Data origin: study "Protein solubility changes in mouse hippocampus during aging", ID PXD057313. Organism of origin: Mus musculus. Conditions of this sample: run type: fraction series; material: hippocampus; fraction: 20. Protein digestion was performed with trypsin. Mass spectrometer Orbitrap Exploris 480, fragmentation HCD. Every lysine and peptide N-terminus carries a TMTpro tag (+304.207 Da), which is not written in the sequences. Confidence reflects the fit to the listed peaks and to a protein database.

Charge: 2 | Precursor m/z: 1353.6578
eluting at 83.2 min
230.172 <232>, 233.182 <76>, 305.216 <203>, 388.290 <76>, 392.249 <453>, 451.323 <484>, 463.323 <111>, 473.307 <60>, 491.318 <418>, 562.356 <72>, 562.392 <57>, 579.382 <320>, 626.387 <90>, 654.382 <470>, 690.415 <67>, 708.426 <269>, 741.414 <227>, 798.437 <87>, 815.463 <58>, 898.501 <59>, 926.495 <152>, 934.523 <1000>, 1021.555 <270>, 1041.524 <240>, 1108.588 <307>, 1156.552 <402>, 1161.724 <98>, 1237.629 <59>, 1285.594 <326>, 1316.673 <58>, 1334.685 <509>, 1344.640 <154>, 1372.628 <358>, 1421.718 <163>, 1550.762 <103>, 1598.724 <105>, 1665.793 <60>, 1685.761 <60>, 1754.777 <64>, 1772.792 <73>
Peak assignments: [(451.323, "y1 +K"), (579.382, "y2 +Q"), (708.426, "y3 +E"), (934.523, "y5 +PE"), (1021.555, "y6 +S"), (1108.588, "y7 +S"), (1237.629, "y8 +E"), (1334.685, "y9 +P"), (1421.718, "y10 +S"), (1550.762, "y11 +E"), (1665.793, "y12 +D"), (392.249, "b1 +S"), (491.318, "b2 +V"), (654.382, "b3 +Y"), (741.414, "b4 +S"), (798.437, "b5 +G"), (926.495, "b6 +Q"), (1041.524, "b7 +D"), (1156.552, "b8 +D"), (1285.594, "b9 +E"), (1372.628, "b10 +S"), (1598.724, "b12 +PE"), (1685.761, "b13 +S"), (1772.792, "b14 +S"), (562.356, "y2-NH3"), (690.415, "y3-H2O"), (1316.673, "y9-H2O"), (473.307, "b2-H2O"), (1754.777, "b14-H2O"), (463.323, "a2"), (626.387, "a3"), (898.501, "a6"), (1344.640, "p-H2O++"), (305.216, "whole tag")]
Best match: SVYSGQDDESPESSPEEQK
Conf.: confident, 99%
Chemical formula: C101[13C]14H178N24[15N]4O46; Bond coverage: 17 of 18; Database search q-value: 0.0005; Source protein: Ankyrin-2 (Ank2, Q8C8R3); Position in protein: 3217-3235; Residues the ladder does not order: P15-E16